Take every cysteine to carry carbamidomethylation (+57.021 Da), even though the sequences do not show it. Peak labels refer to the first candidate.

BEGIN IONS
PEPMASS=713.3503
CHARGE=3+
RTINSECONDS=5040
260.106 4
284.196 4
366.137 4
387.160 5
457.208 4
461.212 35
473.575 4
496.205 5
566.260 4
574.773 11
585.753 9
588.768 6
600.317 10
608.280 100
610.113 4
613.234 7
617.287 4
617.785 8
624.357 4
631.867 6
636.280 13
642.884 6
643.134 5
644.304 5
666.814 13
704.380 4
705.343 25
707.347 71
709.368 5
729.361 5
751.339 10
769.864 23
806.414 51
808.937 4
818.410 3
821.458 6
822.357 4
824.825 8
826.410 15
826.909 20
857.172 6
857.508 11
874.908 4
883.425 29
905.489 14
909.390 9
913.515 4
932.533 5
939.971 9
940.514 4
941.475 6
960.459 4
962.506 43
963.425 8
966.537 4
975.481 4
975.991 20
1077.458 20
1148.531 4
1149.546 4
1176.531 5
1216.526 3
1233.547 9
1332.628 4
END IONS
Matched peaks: 461.212 = y4 | 608.280 = y5 +F | 707.347 = y6 +V | 806.414 = y7 +V | 905.489 = y8 +V | 962.506 = y9 +G | 705.343 = y13^2+ | 769.864 = y14^2+ +E | 883.425 = y16^2+ +NL | 939.971 = y17^2+ +L | 975.481 = y18^2+ +A | 260.106 = b3 +GMA | 600.317 = b6 +LNL | 729.361 = b7 +E | 826.410 = b8 +P | 963.425 = b9 +D(+21.98) | 1077.458 = b10 +N | 1176.531 = b11 +V | 1233.547 = b12 +G | 1332.628 = b13 +V | 387.160 = y3-NH3 | 874.908 = y16-NH3^2+ | 1216.526 = b12-NH3 | 1148.531 = a11
Call: GMALNLEPDNVGVVVFGNDR with a sodium ion in place of a proton (+21.982 Da); the site is not settled
Match confidence: 0.90
Runners-up: none

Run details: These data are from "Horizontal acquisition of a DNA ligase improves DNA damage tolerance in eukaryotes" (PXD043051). The sample comes from Adineta vaga. Sample details: material: whole animal soluble protein extract. The enzyme used for digestion was trypsin. The data come from timsTOF Pro.